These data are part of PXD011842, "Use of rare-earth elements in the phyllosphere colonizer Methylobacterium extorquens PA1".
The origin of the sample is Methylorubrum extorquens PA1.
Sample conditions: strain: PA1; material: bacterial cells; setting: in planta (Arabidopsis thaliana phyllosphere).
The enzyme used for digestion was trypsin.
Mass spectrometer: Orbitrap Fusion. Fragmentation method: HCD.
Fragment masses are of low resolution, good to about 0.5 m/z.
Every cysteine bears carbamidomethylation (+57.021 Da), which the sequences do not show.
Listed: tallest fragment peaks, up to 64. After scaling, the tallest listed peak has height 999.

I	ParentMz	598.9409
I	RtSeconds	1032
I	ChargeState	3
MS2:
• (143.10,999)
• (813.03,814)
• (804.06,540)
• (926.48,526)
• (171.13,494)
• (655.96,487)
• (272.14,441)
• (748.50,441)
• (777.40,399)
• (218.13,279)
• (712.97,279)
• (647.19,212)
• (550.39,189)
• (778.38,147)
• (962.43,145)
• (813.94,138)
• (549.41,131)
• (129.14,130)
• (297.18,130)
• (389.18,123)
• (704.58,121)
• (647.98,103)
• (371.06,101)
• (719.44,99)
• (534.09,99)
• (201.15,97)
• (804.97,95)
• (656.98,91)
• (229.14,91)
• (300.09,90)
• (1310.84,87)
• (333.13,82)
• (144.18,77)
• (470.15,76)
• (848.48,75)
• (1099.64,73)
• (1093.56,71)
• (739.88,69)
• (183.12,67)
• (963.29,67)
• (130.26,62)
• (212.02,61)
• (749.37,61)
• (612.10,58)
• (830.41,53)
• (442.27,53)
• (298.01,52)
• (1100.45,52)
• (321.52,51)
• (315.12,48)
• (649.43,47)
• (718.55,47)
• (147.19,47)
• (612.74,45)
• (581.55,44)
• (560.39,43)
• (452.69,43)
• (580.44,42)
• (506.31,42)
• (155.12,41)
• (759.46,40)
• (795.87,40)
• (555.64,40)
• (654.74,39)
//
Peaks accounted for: 147.19 = y1; 218.13 = y2; 333.13 = y3; 777.40 = y7; 389.18 = y7++; 962.43 = y9; 1099.64 = y10; 550.39 = y10++; 655.96 = y12++; 712.97 = y13++; 748.50 = y14++; 813.03 = y15++; 171.13 = b2; 300.09 = b3; 371.06 = b4; 129.14 = y1-H2O; 201.15 = y2-NH3; 315.12 = y3-H2O; 804.06 = y15-H2O++; 143.10 = a2; 272.14 = a3; 549.41 = y5 or b11-H2O++; 778.38 = y7 iso1; 963.29 = y9 iso1; 1100.45 = y10 iso1
Hits:
1) AVEANPNHGQPMSEDAK (confidence 99%)
Molecular formula: C73H115N23O28S
Monoisotopic mass: 1793.8003 Da
Matched intensity: 67%
Bonds covered: 10 of 16
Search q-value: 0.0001
Order not shown by the fragments: A1-V2, P6-N7, G9-Q10, P11-E14